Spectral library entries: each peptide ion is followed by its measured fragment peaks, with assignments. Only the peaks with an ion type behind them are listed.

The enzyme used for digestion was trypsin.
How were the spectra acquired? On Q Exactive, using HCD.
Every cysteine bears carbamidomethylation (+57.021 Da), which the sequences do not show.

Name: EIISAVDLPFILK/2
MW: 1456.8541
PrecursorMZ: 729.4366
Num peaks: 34
102.055 9 a1
120.081 40 imm(F)
129.102 19 y1-H2O
130.086 7 y1-NH3
143.118 9 internal-AV-CO
147.113 15 y1
171.113 5 internal-AV
173.128 10 internal-IS-CO
183.113 8 internal-IS-H2O
201.123 19 internal-IS
215.139 100 a2
217.133 5 internal-PF-CO
225.123 15 b2-H2O
229.118 5 internal-DL
240.134 6 internal-SAV-H2O
243.134 58 b2
245.128 15 internal-PF
258.144 6 internal-SAV
260.197 10 y2
286.139 4 internal-AVD
326.171 3 internal-DLP
338.207 8 b3-H2O
356.217 6 b3
358.212 14 internal-LPF
371.228 3 internal-ISAV
373.171 7 internal-SAVD
373.280 5 y3
425.239 4 b4-H2O
471.297 8 internal-LPFI
617.402 33 y5
845.513 20 y7
1015.619 14 y9
1102.651 30 y10
1215.734 11 y11
Confidence: firm

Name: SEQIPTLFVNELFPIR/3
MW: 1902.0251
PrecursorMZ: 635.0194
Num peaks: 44
171.113 13 internal-PT-CO
175.119 32 y1
181.097 20 internal-PT-H2O
183.149 15 internal-IP-CO
189.087 33 a2
197.128 12 internal-TL-H2O
199.071 8 b2-H2O
199.108 16 internal-PT
211.144 12 internal-IP
214.118 10 internal-VN
214.154 15 internal-QI-CO
215.139 5 internal-TL
216.098 9 internal-NE-CO
217.082 47 b2
226.082 8 internal-NE-H2O
242.150 12 internal-QI
244.093 20 internal-NE
258.109 9 internal-EQ
288.202 5 y2
294.181 26 internal-IPT-H2O
312.191 22 internal-IPT
345.140 94 b3
357.177 15 internal-NEL
368.229 23 y3-NH3
385.255 75 y3
458.224 21 b4
459.261 21 internal-PTLF
532.324 100 y4
558.328 10 internal-PTLFV
638.312 4 b6-H2O
645.407 56 y5
751.395 9 b7-H2O
769.407 12 b7
774.451 23 y6
870.481 6 y7-H2O
871.469 14 y7-NH3
888.494 79 y7
916.477 9 b8
970.539 10 y8-NH3
987.560 29 y8
1134.631 18 y9
1247.714 11 y10
1348.771 8 y11
1445.823 8 y12
Confidence: firm

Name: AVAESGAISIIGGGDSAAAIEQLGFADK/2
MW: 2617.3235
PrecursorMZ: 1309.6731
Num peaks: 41
201.087 11 internal-AE
216.098 9 internal-SGA
242.150 14 b3
262.139 14 y2
288.119 10 internal-AES
329.182 11 internal-SGAI
333.177 20 y3
345.140 10 internal-AESG
371.192 13 b4
440.213 9 b5-H2O
458.223 10 b5
480.245 12 y4
497.236 11 b6-H2O
515.246 19 b6
537.267 49 y5
558.289 15 a7
568.272 21 b7-H2O
586.283 62 b7
650.350 28 y6
671.373 8 a8
681.353 8 b8-H2O
699.366 31 b8
761.385 11 y7-NH3
768.388 36 b9-H2O
778.409 23 y7
786.399 16 b9
881.472 15 b10-H2O
907.451 47 y8
1020.536 25 y9
1091.572 26 y10
1162.610 21 y11
1233.644 9 y12
1320.678 24 y13
1435.706 8 y14
1492.728 14 y15
1549.748 29 y16
1606.770 100 y17
1719.854 69 y18
1832.936 16 y19
1919.970 51 y20
2033.053 11 y21
Confidence: firm

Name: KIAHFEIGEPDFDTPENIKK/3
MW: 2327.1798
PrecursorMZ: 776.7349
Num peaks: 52
185.092 17 internal-PD-CO
187.071 12 internal-GE
199.108 7 internal-TP
209.103 17 internal-AH
213.087 79 internal-PD
227.103 17 internal-EP
235.108 7 internal-DF-CO
242.186 6 b2
263.103 13 internal-DF
275.208 25 y2
277.118 9 internal-FE
285.135 9 internal-HF
300.155 7 internal-EIG
322.188 10 internal-IAH
341.146 36 internal-PEN
356.172 13 internal-AHF
360.155 13 internal-PDF
363.700 12 b6++
364.719 17 y6++
388.292 7 y3
415.242 13 y7++
420.243 7 b7++
448.754 9 b8++
450.283 25 b4
454.230 19 internal-PENI
475.183 46 internal-PDFD
485.214 14 internal-AHFE
502.335 16 y4
513.275 26 b9++
546.290 10 y9++
576.230 9 internal-PDFDT
582.325 9 internal-PENIK
597.351 16 b5
619.315 11 b11++
631.377 7 y5
643.326 9 y11-H2O++
643.825 9 y11-H2O++ isotope
652.331 42 y11++
726.393 25 b6
728.430 96 y6
811.477 10 a7
829.478 51 y7
839.478 26 b7
896.499 22 b8
944.505 52 y8
997.547 17 a9
1007.533 7 b9-H2O
1025.542 100 b9
1091.574 34 y9
1206.602 28 y10
1237.622 18 b11
1303.654 42 y11
Confidence: firm

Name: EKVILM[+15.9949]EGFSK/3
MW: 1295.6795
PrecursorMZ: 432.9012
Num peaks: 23
101.108 4 imm(K)
102.055 28 a1
120.081 50 imm(F)
129.102 100 y1-H2O
130.086 21 y1-NH3
147.113 41 y1
216.134 13 y2-H2O
234.144 47 y2
240.134 31 b2-H2O
258.144 9 b2
339.202 22 b3-H2O
357.212 12 b3
381.213 11 y3
438.234 34 y4
452.286 42 b4-H2O
470.297 12 b4
549.267 17 y5-H2O
565.371 23 b5-H2O
567.277 37 y5
583.384 5 b5
650.314 11 y6-CH4SO
714.311 15 y6
763.397 7 y7-CH4SO
Confidence: firm